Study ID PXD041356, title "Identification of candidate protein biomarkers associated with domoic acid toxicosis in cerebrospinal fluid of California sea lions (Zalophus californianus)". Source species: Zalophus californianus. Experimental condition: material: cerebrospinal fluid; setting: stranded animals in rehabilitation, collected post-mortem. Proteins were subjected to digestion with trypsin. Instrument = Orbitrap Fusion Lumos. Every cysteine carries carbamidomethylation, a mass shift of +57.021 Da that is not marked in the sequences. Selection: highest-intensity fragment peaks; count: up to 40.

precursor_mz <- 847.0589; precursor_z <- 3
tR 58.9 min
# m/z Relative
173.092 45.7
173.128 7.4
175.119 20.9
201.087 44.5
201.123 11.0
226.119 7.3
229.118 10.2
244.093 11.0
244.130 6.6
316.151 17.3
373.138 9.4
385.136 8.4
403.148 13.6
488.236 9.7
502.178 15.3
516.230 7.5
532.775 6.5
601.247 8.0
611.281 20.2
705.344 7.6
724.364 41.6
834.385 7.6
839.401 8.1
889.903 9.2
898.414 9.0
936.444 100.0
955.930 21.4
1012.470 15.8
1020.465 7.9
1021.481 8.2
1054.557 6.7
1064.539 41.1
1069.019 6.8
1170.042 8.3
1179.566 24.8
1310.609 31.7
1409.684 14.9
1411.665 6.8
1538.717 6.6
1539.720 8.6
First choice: AESDLLDQEEVMDKPDIGSYER
Confidence in the match: high
Mods: none
Calculated mass: 2538.1432 Da
Share of listed intensity explained: 92%
Bonds covered: 16 of 21
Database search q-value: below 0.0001
From protein: DmX-like protein 2 isoform X1 (DMXL2, A0A6J2B7W7)
Protein positions: 2105-2126
Species: Zalophus californianus
Measured neutral mass: 2538.155 Da
Order not shown by the fragments: A1-E2, S3-D4, G18-E21
Fragment ions:
- 173.092: a2
- 175.119: y1
- 201.087: b2
- 201.123: int. DL-CO
- 229.118: int. DL
- 244.093: int. DQ
- 244.130: int. DK
- 316.151: int. SDL
- 373.138: int. DQE
- 385.136: b4-H2O
- 403.148: b4
- 488.236: a5
- 502.178: int. DQEE
- 516.230: b5
- 532.775: y9 2+
- 611.281: y5
- 705.344: y12 2+
- 724.364: y6
- 834.385: y14 2+
- 839.401: y7
- 889.903: y15-NH3 2+
- 898.414: y15 2+
- 936.444: y8
- 955.930: y16 2+
- 1012.470: y17 2+
- 1064.539: y9
- 1069.019: y18 2+
- 1170.042: y20 2+
- 1179.566: y10
- 1310.609: y11
- 1409.684: y12
- 1538.717: y13
- 1539.720: y13 iso1